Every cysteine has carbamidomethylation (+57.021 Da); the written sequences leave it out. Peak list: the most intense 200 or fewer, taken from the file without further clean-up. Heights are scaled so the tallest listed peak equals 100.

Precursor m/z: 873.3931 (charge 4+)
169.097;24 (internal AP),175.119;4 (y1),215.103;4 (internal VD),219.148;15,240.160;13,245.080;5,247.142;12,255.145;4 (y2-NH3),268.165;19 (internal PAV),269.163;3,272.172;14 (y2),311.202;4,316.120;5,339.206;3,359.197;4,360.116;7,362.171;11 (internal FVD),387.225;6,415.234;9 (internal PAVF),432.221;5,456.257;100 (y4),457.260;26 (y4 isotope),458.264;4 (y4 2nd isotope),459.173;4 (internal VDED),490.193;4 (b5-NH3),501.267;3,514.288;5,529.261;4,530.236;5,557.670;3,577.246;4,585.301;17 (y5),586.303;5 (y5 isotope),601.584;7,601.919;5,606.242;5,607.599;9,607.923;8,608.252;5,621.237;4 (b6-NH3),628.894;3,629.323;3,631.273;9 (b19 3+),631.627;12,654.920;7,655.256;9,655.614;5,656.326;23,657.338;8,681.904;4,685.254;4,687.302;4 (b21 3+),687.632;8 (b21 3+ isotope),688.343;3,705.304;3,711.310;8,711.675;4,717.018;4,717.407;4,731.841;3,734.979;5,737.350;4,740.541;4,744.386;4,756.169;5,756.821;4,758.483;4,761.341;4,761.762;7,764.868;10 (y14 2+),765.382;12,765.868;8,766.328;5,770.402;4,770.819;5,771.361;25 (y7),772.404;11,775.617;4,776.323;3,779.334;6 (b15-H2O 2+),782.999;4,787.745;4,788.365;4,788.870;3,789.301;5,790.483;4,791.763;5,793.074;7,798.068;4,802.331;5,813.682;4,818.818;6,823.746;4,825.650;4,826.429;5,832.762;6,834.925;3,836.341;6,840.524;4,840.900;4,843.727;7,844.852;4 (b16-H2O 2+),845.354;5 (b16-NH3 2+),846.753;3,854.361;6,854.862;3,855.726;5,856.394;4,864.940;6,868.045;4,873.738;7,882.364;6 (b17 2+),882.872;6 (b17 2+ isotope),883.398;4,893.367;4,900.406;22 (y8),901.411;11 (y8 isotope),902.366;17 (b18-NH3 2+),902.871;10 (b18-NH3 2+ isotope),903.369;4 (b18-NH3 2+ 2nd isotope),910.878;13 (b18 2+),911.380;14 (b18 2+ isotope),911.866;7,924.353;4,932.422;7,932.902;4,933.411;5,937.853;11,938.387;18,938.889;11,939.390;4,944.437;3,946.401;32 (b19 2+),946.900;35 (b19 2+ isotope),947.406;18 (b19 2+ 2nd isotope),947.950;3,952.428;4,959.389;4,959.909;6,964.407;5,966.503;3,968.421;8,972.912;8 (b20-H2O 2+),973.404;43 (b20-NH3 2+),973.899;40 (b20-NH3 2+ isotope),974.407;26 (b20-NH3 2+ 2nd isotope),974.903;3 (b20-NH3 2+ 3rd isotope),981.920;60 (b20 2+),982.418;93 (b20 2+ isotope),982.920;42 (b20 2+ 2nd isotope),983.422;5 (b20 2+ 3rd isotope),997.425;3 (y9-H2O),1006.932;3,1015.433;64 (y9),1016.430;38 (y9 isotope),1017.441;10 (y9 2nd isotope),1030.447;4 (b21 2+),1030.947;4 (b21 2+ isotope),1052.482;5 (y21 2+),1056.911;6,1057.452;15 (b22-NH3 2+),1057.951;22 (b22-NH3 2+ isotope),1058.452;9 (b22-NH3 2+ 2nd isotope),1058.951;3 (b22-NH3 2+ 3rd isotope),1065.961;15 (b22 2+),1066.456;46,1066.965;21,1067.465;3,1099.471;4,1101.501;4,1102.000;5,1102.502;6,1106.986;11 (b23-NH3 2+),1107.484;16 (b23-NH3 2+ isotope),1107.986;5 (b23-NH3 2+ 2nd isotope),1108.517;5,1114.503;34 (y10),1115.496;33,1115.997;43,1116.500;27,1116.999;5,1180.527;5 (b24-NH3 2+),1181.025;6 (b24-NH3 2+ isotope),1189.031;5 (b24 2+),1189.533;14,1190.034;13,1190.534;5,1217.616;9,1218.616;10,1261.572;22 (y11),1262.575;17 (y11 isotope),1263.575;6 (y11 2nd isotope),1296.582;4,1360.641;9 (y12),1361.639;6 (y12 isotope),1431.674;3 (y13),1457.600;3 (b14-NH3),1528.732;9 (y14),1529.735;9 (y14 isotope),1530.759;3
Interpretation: QGTGYMVGHHTMSSTMGGAAPAVFVDEDAEPSPR
Assignment confidence: probable
Next best: nothing close
PTMs: none | Formula: C147H224N42O51S3 | Theoretical neutral mass: 3489.5388 Da | Bond coverage: 16 of 33 | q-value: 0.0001 | Taxon: Toxoplasma gondii

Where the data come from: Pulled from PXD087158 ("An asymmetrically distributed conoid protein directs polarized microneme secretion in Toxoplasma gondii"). The biological source of the sample is Toxoplasma gondii ME49. Proximity-labelling proteomics in Toxoplasma gondii to map protein neighbourhoods of the inner conoid. CF5-TurboID samples were compared with cytosolic TurboID controls, and N- and C-terminal ICAT TurboID fusions were compared with matching controls, with two to three biological replicates each. Conditions of this sample: extract: streptavidin enrichment of biotinylated proteins, in-gel tryptic digest. Protease for the digest: trypsin.